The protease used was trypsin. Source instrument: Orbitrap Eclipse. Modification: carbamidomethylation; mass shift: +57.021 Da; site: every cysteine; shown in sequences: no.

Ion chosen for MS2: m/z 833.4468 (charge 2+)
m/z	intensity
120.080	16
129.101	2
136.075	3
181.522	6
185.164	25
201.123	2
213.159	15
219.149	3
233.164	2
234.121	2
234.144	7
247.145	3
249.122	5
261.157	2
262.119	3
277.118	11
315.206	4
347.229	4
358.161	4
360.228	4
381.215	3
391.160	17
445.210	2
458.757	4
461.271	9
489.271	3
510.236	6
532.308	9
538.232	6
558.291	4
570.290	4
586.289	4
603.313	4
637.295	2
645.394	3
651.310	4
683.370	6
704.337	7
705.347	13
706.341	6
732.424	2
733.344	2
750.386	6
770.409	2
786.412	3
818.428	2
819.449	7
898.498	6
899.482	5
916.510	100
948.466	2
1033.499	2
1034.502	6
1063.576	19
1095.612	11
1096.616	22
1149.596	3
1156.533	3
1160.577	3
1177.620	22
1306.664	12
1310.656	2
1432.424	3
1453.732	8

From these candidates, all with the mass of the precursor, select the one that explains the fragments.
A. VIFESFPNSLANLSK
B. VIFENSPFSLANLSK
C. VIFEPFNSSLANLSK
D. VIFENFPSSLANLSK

D, sequence VIFENFPSSLANLSK.

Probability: 99%
Assignments:
imm(F)	120.08
y1-H2O	129.10
a2	185.16
int. SL	201.12
b2	213.16
int. IF-CO	233.16
int. NF-CO	234.12
y2	234.14
int. FE-CO	249.12
int. IF	261.16
int. NF	262.12
int. FE	277.12
y3	347.23
b3	360.23
int. FEN	391.16
y9^2+	458.76
y4	461.27
b4	489.27
y5	532.31
int. FENF	538.23
int. PSSLAN	570.29
b5-NH3	586.29
b5	603.31
y6	645.39
y7	732.42
b6	750.39
y8	819.45
y9-H2O	898.50
y9-NH3	899.48
y9	916.51
y10	1063.58
y11	1177.62
y12	1306.66
y13	1453.73